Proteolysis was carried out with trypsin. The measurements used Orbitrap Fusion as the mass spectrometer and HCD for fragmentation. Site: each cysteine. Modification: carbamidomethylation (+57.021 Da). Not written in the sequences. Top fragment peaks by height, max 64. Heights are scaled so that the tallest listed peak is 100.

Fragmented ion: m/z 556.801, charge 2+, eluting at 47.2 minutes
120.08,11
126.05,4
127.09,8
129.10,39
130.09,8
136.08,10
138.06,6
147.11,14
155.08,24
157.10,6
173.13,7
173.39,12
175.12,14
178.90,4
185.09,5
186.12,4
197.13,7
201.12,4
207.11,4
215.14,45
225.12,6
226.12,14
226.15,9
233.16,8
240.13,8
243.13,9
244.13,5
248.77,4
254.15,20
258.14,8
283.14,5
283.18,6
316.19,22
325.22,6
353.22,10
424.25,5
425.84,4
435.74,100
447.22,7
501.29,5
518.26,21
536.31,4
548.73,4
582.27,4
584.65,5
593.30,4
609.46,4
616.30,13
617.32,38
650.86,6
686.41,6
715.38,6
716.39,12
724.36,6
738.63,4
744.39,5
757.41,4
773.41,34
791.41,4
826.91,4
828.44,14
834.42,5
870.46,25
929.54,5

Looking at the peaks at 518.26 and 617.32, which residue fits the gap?
The difference is 99.06, which corresponds to valine (V), residue mass 99.07.

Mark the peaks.
147.11 is y1 +K, 447.22 is y4 +AND, 518.26 is y5 +A, 617.32 is y6 +V, 716.39 is y7 +V, 773.41 is y8 +G, 870.46 is y9 +P, 435.74 is y9++, 243.13 is b2 +EL, 129.10 is y1-H2O, 130.09 is y1-NH3, 244.13 is y2-H2O, 225.12 is b2-H2O, 215.14 is a2, 127.09 is internal PG-CO, 155.08 is internal PG, 157.10 is internal GV, 254.15 is internal PGV, 353.22 is internal PGVV, 424.25 is internal PGVVA

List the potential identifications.
ELPGVVAANDK (very high, 99%)

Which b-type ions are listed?
b2.

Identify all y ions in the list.
y1, y4, y5, y6, y7, y8 and y9.

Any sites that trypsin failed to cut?
None present.

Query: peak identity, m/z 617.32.
The signal at m/z 617.32 is annotated y6: the last 6 residues (VAANDK), charge 1+.